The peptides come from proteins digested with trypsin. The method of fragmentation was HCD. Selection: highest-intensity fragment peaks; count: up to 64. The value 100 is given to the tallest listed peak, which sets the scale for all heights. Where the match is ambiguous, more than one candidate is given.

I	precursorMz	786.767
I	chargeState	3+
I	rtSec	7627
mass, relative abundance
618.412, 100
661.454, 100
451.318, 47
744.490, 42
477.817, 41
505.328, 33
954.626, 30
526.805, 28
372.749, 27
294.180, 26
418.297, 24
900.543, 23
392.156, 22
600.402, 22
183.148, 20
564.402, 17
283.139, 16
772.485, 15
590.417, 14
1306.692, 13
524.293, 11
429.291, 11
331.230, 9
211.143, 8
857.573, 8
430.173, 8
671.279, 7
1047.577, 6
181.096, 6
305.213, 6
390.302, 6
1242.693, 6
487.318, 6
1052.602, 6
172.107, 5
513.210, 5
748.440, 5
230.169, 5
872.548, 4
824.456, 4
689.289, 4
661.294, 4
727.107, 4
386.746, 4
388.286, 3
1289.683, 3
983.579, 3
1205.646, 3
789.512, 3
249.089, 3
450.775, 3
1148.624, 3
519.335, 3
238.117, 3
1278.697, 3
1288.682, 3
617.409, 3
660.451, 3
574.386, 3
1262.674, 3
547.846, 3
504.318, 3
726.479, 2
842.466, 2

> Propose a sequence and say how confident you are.
(tmtpro)-ISLPGQM(ox)TGTPIT(ph)PLK(tmtpro)
Certainty: 99%

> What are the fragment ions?
183.148,internal-LP-CO
211.143,internal-LP
249.089,internal-M(ox)T
283.139,internal-PGQ
305.213,tag ion
331.230,y3++
372.749,y4-H3PO4++
390.302,a1
392.156,internal-PIT(ph)
418.297,b1
429.291,y5-H3PO4++
430.173,internal-PGQM(ox)
451.318,y1
477.817,y6-H3PO4++
487.318,b2-H2O
505.328,b2
526.805,y6++
564.402,y2
590.417,a3
600.402,b3-H2O
618.412,b3
661.454,y3
744.490,y4-H3PO4
772.485,b5
824.456,y4-H2O
842.466,y4
857.573,y5-H3PO4
872.548,a6
900.543,b6
954.626,y6-H3PO4
983.579,b7-CH4SO
1047.577,b7
1052.602,y6
1148.624,b8
1205.646,b9
1242.693,b10-CH4SO
1278.697,a10
1288.682,b10-H2O
1289.683,b10-H2O isotope
1306.692,b10

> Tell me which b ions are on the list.
b1, b2, b3, b5, b6, b7, b8, b9 and b10.

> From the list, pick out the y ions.
y1, y2, y3, y4 and y6.

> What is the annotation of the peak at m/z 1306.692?
The peak at m/z 1306.692 belongs to b10, i.e. the first 10 residues (ISLPGQMTGT), charge 1+.